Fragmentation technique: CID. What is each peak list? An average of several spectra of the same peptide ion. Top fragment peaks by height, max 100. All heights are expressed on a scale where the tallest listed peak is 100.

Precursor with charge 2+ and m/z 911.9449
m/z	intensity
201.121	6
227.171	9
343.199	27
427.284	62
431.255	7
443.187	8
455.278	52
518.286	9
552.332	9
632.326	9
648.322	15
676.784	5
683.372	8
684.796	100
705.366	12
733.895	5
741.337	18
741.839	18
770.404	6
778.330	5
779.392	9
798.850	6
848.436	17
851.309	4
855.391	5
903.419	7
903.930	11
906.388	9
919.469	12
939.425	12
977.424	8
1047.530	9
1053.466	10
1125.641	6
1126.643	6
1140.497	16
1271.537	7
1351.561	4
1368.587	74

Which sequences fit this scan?
LIDIPMSNC(cam)FNSGINK
Probability: 99%

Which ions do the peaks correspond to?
{"y(12)^2+": 684.796, "y(12)": 1368.587, "a(4)": 427.284, "b(4)": 455.278, "y(13)^2+ isotope": 741.839, "y(13)^2+": 741.337, "y(10)": 1140.497, "y(8)": 939.425, "precursor-NH3^2+ isotope": 903.930, "y(9)": 1053.466, "b(5)": 552.332, "b(2)": 227.171, "y(5)": 518.286, "y(6)": 632.326, "y(7)": 779.392, "b(6)": 683.372, "precursor-NH3^2+": 903.419, "y(11)": 1271.537, "y(4)": 431.255, "b(7)": 770.404, "y(14)^2+": 798.850, "y(15)^2+": 855.391, "y(12)-NH3": 1351.561}

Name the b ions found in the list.
b2, b4, b5, b6 and b7.

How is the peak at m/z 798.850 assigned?
The ion observed at m/z 798.850 is y(14)^2+. It represents the last 14 residues (DIPMSNCFNSGINK), charge 2+.

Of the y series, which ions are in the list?
y4, y5, y6, y7, y8, y9, y10, y11, y12, y13, y14 and y15.